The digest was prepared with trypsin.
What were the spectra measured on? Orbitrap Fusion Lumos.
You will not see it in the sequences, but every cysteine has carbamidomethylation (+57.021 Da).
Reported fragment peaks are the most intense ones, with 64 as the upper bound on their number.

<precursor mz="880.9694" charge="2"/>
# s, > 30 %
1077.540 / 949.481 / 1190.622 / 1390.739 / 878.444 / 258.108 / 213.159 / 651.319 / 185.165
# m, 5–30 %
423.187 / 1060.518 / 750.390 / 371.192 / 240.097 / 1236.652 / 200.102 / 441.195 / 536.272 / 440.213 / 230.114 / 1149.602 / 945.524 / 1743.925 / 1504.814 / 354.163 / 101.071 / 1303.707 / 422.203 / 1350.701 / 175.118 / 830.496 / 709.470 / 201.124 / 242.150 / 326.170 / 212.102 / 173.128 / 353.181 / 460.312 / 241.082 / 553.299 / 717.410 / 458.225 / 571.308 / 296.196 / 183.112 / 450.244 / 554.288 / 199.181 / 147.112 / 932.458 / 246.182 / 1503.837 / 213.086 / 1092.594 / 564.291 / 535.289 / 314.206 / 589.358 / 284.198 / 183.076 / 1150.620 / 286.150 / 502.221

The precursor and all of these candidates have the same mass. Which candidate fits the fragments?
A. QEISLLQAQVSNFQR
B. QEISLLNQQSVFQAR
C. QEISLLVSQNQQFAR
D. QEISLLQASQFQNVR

A (QEISLLQAQVSNFQR). Matching the b and y ions to the spectrum gives 16 for A, 10 for B, 10 for C and 12 for D.

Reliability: 99%
Fragment ions: 175.118 y1; 450.244 y3; 564.291 y4; 651.319 y5; 750.390 y6; 878.444 y7; 949.481 y8; 1077.540 y9; 1190.622 y10; 1303.707 y11; 1390.739 y12; 1503.837 y13; 258.108 b2; 371.192 b3; 458.225 b4; 571.308 b5; 286.150 y2-NH3; 932.458 y8-NH3; 1060.518 y9-NH3; 240.097 b2-H2O; 241.082 b2-NH3; 353.181 b3-H2O; 354.163 b3-NH3; 440.213 b4-H2O; 441.195 b4-NH3; 553.299 b5-H2O; 1092.594 b10-H2O; 101.071 a1; 230.114 a2; 173.128 internal IS-CO; 183.112 internal IS-H2O; 200.102 internal QA; 201.124 internal IS; 242.150 internal LQ; 296.196 internal ISL-H2O; 314.206 internal ISL